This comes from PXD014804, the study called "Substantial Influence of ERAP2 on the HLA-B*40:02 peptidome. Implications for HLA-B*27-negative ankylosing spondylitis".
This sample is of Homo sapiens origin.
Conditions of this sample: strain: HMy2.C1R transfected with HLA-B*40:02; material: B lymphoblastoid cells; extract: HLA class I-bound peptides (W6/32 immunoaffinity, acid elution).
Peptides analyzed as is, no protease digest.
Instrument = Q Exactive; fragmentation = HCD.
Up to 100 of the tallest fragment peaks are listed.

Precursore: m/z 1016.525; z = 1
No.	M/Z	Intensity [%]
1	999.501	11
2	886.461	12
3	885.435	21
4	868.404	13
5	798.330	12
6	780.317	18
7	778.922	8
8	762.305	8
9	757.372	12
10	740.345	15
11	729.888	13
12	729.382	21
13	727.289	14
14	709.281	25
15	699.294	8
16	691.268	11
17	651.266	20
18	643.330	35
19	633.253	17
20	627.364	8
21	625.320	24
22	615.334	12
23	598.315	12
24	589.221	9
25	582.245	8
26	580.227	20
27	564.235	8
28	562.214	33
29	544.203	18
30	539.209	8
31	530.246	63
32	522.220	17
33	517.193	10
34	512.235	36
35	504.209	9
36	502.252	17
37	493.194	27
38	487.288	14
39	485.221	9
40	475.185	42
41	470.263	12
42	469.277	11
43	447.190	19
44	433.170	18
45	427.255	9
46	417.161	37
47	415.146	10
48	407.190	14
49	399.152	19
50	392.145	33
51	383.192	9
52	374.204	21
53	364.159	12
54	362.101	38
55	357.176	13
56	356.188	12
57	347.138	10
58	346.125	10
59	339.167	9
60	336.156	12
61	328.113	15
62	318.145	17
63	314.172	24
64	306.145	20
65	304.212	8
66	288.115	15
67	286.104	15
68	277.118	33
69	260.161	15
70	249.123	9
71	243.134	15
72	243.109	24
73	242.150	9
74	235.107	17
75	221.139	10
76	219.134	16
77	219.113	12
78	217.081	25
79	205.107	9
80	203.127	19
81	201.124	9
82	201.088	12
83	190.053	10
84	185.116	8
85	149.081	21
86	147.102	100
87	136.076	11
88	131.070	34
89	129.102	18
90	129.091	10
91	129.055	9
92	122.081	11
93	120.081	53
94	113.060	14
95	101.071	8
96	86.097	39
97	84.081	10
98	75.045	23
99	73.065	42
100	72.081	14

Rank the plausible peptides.
1. SEAELLNQL (confidence 0.99)

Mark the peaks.
m/z 260.16: y2
m/z 374.20: y3
m/z 487.29: y4
m/z 217.08: b2
m/z 417.16: b4
m/z 530.25: b5
m/z 643.33: b6
m/z 757.37: b7
m/z 885.44: b8
m/z 242.15: y2-H2O
m/z 469.28: y4-H2O
m/z 470.26: y4-NH3
m/z 399.15: b4-H2O
m/z 512.24: b5-H2O
m/z 625.32: b6-H2O
m/z 740.35: b7-NH3
m/z 868.40: b8-NH3
m/z 502.25: a5
m/z 615.33: a6
m/z 729.38: a7
m/z 999.50: precursor-NH3
m/z 314.17: internal-AEL
m/z 427.26: internal-AELL
m/z 86.10: immonium L/I
m/z 101.07: immonium Q
Probably co-isolated: FEDTSFASL (1+, m/z 1016.46): y2 219.13, b2 277.12, b3 392.15, b4 493.19, b5 580.23, b6 727.29, b7 798.33